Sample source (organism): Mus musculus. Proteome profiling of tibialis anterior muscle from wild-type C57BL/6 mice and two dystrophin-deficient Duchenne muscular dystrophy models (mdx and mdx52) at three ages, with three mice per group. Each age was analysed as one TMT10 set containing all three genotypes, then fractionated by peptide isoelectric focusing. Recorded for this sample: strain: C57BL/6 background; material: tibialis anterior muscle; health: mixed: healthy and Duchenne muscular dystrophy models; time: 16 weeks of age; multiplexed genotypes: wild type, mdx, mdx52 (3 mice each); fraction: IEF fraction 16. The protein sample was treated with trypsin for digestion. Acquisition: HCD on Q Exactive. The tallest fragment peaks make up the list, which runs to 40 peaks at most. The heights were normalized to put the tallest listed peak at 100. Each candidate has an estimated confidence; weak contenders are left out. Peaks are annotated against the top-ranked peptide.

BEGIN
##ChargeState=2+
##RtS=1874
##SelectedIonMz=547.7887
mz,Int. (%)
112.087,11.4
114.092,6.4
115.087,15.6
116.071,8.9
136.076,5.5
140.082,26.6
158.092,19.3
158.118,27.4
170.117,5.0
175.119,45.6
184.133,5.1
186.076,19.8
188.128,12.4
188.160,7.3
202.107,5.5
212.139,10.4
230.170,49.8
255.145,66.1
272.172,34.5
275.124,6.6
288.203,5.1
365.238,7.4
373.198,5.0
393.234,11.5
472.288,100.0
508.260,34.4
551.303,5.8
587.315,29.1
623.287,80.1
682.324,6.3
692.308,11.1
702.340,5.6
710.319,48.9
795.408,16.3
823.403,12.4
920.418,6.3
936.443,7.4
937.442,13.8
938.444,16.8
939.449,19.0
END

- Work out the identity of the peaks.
  y1+	175.119
y2+	272.172
y4+	472.288
y5+	587.315
y6+	702.340
b1+	393.234
b2+	508.260
b3+	623.287
b4+	710.319
b5+	823.403
y1-NH3+	158.092
y2-NH3+	255.145
b4-H2O+	692.308
a1+	365.238
a4+	682.324
a5+	795.408
R-NH3 immonium	112.087
Y immonium	136.076
cleaved tag	230.170

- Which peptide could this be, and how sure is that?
  [+229.1629]-YDDSIPR
Chance of being right: 0.99
Also possible: nothing close

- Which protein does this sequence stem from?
  Integrin alpha-6 (Itga6, Q61739), residues 1047 to 1053.

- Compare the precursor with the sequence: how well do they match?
  Compared with the calculated m/z (547.7876), the error amounts to +2.0 ppm.